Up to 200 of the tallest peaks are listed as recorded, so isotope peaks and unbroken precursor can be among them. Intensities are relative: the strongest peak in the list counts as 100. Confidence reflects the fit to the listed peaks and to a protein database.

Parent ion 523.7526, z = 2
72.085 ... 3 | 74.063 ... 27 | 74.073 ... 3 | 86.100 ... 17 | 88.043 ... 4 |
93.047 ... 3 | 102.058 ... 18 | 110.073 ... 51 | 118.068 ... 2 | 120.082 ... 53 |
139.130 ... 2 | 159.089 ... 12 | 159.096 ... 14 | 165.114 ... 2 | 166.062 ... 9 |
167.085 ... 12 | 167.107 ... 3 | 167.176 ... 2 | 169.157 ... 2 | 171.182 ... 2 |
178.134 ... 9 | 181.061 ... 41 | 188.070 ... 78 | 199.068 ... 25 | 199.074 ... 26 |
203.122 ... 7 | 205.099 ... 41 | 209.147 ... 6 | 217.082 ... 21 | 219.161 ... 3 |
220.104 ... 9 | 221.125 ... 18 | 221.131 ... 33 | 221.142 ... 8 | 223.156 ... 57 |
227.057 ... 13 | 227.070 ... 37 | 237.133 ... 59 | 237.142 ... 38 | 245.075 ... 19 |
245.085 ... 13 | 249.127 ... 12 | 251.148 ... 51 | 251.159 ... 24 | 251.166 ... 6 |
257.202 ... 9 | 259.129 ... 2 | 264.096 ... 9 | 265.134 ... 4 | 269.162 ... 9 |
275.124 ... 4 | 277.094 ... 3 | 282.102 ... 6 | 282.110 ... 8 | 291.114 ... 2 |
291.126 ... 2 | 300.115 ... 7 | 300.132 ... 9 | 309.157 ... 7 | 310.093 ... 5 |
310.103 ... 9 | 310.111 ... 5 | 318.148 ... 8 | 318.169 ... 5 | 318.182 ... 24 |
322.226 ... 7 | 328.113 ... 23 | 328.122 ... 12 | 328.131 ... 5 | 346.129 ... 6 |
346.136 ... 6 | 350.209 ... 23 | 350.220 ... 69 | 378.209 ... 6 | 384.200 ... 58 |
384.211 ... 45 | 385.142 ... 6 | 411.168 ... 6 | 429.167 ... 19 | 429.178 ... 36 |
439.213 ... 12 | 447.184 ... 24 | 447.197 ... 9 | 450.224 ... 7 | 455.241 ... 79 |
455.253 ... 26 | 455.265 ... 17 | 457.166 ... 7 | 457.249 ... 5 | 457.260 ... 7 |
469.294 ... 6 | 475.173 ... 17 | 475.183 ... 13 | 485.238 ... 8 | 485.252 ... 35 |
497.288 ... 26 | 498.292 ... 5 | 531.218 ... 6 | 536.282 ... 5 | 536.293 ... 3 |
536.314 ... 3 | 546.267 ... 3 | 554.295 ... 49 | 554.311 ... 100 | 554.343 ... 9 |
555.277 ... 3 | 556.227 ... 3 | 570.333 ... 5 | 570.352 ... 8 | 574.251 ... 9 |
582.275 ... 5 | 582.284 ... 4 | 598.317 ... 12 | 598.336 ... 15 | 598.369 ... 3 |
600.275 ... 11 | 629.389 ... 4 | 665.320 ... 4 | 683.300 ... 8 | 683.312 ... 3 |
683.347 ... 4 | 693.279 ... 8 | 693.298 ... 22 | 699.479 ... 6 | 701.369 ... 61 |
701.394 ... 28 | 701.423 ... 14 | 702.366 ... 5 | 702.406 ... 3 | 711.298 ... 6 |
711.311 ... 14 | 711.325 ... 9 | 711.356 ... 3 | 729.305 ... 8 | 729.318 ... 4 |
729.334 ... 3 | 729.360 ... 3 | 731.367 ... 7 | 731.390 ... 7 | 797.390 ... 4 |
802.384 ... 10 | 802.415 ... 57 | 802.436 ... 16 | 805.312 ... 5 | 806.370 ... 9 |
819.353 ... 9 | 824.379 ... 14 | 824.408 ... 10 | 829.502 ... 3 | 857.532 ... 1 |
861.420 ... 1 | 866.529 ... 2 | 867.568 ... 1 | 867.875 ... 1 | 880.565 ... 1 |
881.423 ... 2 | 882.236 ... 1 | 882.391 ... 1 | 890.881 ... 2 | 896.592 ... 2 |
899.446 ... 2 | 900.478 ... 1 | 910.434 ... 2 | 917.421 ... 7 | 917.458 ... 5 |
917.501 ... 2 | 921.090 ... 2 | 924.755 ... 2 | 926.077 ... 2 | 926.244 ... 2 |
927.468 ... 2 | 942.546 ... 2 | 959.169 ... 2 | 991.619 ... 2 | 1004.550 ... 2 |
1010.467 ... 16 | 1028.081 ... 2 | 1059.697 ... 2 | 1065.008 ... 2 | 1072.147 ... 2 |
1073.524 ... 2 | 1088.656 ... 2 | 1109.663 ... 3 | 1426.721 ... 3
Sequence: EDTFVHIW, 0.99
PTMs: none
Theoretical neutral mass: 1045.4869 Da
Bond coverage: 7 of 7
From protein: WD repeat-containing protein 54 (WDR54, Q9H977)
Protein positions: 272-279
Taxon: Homo sapiens
Neutral mass: 1045.491 Da
Order not fixed by the main ion series: none
Ions assigned: 110.07 is imm(H), 120.08 is imm(F), 159.09 is imm(W), 205.10 is y1, 217.08 is a2, 227.07 is b2-H2O, 245.08 is b2, 318.18 is y2, 328.11 is b3-H2O, 346.13 is b3, 350.22 is VHI internal, 450.22 is y7-H2O++, 455.24 is y3, 475.18 is b4-H2O, 485.25 is TFVH internal, 497.29 is FVHI internal, 498.29 is FVHI internal 13C, 554.31 is y4, 574.25 is b5-H2O, 701.37 is y5, 702.37 is y5 13C, 711.31 is b6-H2O, 729.32 is b6, 802.42 is y6, 824.41 is b7-H2O, 899.45 is y7-H2O, 917.46 is y7

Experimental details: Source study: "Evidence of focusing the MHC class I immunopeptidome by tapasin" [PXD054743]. Sampled organism(s): Homo sapiens. Recorded for this sample: strain: LCL 721.220; material: B-lymphoblast cell line; genotype: HLA-B*44:02 with tapasin; extract: MHC class I immunoaffinity purified peptides, acid eluted; fraction: 8. Which protease was used? None; the peptides were measured undigested. The peptides were measured on TripleTOF 5600.